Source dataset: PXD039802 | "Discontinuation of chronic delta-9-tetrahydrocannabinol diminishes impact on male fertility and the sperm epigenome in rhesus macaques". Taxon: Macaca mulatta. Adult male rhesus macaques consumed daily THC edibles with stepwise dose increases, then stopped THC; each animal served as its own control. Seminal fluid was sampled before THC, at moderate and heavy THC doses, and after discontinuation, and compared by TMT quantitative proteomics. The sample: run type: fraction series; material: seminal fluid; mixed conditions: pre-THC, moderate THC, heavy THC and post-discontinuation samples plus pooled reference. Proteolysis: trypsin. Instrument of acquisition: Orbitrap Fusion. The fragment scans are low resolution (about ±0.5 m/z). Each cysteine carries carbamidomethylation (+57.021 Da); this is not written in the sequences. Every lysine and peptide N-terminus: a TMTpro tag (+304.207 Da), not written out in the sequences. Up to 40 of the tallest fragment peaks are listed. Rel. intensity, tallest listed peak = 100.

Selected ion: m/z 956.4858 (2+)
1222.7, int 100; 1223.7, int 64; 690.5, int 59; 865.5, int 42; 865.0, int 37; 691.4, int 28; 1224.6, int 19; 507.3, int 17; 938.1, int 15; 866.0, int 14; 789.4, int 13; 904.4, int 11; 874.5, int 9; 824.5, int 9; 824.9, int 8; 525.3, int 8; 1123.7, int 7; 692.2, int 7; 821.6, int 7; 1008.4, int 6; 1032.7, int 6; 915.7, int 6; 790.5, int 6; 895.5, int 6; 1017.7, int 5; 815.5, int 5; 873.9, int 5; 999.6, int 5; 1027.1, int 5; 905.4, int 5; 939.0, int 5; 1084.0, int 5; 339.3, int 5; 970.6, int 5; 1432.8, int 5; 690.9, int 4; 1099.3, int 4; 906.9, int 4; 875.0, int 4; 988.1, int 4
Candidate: M[+15.9949]ENAELDVPIQSVF
Posterior probability: 85%
Also possible: none found
Mods: oxidation on M1; Theoretical neutral mass: 1910.9620 Da; Share of listed intensity explained: 50%; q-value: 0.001; Specificity: one end was not made by the enzyme
What each peak is: {"1222.7": "b8+", "1223.7": "b8+ isotope", "690.5": "y6+", "789.4": "y7+", "904.4": "y8+", "1123.7": "b7+", "1008.4": "b6+", "790.5": "y7+ isotope", "895.5": "b5+", "1017.7": "y9+", "999.6": "y9-H2O+", "905.4": "y8+ isotope", "1432.8": "b10+"}